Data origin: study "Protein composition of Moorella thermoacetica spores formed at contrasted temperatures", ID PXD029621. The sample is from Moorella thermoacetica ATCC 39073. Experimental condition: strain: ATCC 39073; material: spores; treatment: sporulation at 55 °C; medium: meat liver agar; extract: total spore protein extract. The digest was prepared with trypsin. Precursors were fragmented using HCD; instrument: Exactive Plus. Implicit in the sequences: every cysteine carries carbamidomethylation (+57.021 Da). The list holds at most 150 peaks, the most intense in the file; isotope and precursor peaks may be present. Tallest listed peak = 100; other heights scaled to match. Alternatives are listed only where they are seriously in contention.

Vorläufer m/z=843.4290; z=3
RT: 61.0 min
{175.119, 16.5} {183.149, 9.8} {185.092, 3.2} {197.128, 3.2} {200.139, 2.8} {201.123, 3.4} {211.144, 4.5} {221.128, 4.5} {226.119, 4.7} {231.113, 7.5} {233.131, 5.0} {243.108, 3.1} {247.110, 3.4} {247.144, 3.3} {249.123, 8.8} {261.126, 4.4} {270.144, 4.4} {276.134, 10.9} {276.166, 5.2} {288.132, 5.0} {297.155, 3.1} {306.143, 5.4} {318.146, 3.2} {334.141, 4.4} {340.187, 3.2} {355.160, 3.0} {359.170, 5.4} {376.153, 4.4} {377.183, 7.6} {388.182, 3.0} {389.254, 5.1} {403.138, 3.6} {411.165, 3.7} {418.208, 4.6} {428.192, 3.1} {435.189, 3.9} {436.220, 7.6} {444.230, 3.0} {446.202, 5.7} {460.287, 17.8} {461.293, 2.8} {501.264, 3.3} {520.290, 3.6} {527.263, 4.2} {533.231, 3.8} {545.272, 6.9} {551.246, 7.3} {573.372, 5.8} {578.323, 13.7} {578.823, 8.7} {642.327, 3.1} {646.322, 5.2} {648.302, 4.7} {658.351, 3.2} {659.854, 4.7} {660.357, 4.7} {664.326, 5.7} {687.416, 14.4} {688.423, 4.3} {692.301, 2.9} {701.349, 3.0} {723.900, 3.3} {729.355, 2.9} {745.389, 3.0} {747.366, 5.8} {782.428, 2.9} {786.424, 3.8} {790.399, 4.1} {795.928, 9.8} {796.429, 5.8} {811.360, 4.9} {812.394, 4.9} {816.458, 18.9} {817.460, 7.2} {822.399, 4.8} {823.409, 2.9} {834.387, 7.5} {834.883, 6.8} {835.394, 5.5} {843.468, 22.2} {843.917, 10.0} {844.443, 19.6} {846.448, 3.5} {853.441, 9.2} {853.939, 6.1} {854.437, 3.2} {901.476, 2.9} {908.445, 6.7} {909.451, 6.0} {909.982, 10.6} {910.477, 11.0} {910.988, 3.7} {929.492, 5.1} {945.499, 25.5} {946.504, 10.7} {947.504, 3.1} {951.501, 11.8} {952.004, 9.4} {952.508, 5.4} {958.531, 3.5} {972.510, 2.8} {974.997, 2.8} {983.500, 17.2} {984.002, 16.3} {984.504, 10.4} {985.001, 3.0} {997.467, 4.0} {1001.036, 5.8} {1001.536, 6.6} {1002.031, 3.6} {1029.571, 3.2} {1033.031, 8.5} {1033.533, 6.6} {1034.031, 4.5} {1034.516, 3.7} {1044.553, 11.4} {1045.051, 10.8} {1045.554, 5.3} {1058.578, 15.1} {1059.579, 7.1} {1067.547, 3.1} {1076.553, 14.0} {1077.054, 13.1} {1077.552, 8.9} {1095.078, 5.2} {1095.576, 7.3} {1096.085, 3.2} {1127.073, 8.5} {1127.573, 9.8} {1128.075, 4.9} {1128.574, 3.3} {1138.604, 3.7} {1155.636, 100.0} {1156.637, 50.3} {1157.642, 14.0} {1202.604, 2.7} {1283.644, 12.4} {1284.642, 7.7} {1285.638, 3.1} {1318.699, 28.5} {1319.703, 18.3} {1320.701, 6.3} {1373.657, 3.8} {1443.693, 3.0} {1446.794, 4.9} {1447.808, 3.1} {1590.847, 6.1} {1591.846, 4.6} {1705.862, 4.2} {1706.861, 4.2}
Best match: AGFTSVM(+15.99)IDGSKYPLEENIALTR
Match confidence: 0.99
Next best: none in contention
Calculated mass: 2527.2628 Da
Intensity explained: 71%
Cleavages seen: 19 of 22
Observed mass: 2527.265 Da
Order not fixed by the main ion series: A1-F3, G10-S11
Fragment ions: y(1) = 175.119; internal-PL-CO = 183.149; internal-PL = 211.144; internal-FT-CO = 221.128; internal-FT-H2O = 231.113; internal-M(+15.99)I-CO = 233.131; internal-VM(+15.99) = 247.110; internal-FT = 249.123; internal-M(+15.99)I = 261.126; b(3) = 276.134; y(2) = 276.166; internal-GFT-H2O = 288.132; internal-GFT = 306.143; internal-SVM(+15.99) = 334.141; internal-PLE = 340.187; b(4)-H2O = 359.170; internal-M(+15.99)ID = 376.153; b(4) = 377.183; internal-DGSK = 388.182; y(3) = 389.254; internal-TSVM(+15.99) = 435.189; internal-GSKY = 436.220; b(5)-H2O = 446.202; y(4) = 460.287; y(4) isotope = 461.293; b(6)-H2O = 545.272; y(5) = 573.372; y(10)++ = 578.323; y(10)++ isotope = 578.823; b(7)-CH4SO = 646.322; y(11)++ = 659.854; y(11)++ isotope = 660.357; y(6) = 687.416; y(6) isotope = 688.423; b(7)-H2O = 692.301; y(12)++ = 723.900; y(14)++ = 795.928; y(14)++ isotope = 796.429; y(7) = 816.458; y(7) isotope = 817.460; y(15)++ = 853.441; y(15)++ isotope = 853.939; y(15)++ 2nd isotope = 854.437; y(16)-NH3++ = 901.476; y(16)++ = 909.982; y(16)++ isotope = 910.477; y(8) = 945.499; y(8) isotope = 946.504; y(8) 2nd isotope = 947.504; y(17)-CH4SO++ = 951.501; y(17)-CH4SO++ isotope = 952.004; y(17)-CH4SO++ 2nd isotope = 952.508; y(17)++ = 983.500; y(17)++ isotope = 984.002; y(17)++ 2nd isotope = 984.504; y(17)++ 3rd isotope = 985.001; y(18)-CH4SO++ = 1001.036; y(18)-CH4SO++ isotope = 1001.536; y(18)-CH4SO++ 2nd isotope = 1002.031; y(18)++ = 1033.031; y(18)++ isotope = 1033.533; y(18)++ 2nd isotope = 1034.031; y(19)-CH4SO++ = 1044.553; y(19)-CH4SO++ isotope = 1045.051; y(19)-CH4SO++ 2nd isotope = 1045.554; y(9) = 1058.578; y(9) isotope = 1059.579; y(19)-H2O++ = 1067.547; y(19)++ = 1076.553; y(19)++ isotope = 1077.054; y(19)++ 2nd isotope = 1077.552; y(10)-NH3 = 1138.604; y(10) = 1155.636; y(10) isotope = 1156.637; y(10) 2nd isotope = 1157.642; y(11) = 1318.699; y(11) isotope = 1319.703; y(11) 2nd isotope = 1320.701; y(12) = 1446.794; y(12) isotope = 1447.808; y(14) = 1590.847; y(14) isotope = 1591.846; y(15) = 1705.862; y(15) isotope = 1706.861